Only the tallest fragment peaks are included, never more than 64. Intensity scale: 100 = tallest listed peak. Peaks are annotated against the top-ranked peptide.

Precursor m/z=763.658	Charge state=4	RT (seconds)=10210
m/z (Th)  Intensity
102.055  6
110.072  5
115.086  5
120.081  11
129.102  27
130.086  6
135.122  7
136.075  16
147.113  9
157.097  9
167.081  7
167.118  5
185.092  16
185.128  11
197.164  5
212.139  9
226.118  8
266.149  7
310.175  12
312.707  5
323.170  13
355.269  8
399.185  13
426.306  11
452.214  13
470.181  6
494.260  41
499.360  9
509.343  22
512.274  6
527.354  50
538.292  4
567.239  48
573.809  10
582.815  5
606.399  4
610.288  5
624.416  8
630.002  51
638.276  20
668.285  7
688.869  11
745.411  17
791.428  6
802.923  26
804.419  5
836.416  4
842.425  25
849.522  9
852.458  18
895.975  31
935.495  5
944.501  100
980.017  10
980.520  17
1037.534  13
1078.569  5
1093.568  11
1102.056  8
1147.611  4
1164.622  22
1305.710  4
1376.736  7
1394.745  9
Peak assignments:
* 102.055 = imm(E)
* 129.102 = y1-H2O
* 130.086 = y1-NH3
* 136.075 = imm(Y)
* 147.113 = y1
* 157.097 = int PS-CO
* 167.081 = int PS-H2O
* 185.092 = int PS
* 185.128 = int LA
* 226.118 = int PQ
* 310.175 = y2
* 312.707 = b6++
* 323.170 = int PPQ
* 355.269 = b3
* 399.185 = int PSVD
* 426.306 = b4
* 452.214 = int PPQE
* 494.260 = y4
* 499.360 = a5
* 509.343 = b5-H2O
* 527.354 = b5
* 538.292 = b10-H2O++
* 567.239 = int PPQED
* 573.809 = b11-H2O++
* 582.815 = b11++
* 606.399 = b6-H2O
* 630.002 = y17+++
* 638.276 = int PPQEDA
* 688.869 = y12++
* 745.411 = y13++
* 791.428 = y7
* 802.923 = y14++
* 842.425 = y23+++
* 849.522 = b8
* 852.458 = y15++
* 895.975 = y16++
* 935.495 = y17-H2O++
* 944.501 = y17++
* 980.017 = y18++
* 980.520 = y18++ isotope
* 1037.534 = y19++
* 1078.569 = y9
* 1102.056 = y20++
* 1164.622 = b11
* 1376.736 = y12
Putative IDs:
- KILATPPQEDAPSVDIANIRMPSLPSYK, 0.99
Modified residues: none | Formula: C136H223N35O42S | Calculated mass: 3050.6111 Da | Protein: Transketolase (TKT, P29401) | Position in protein: 283-310 | Protein's organism: Homo sapiens | Observed mass: 3050.603 Da

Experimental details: The sample derives from Homo sapiens. Protein digestion was performed with trypsin. Spectra were acquired by HCD fragmentation.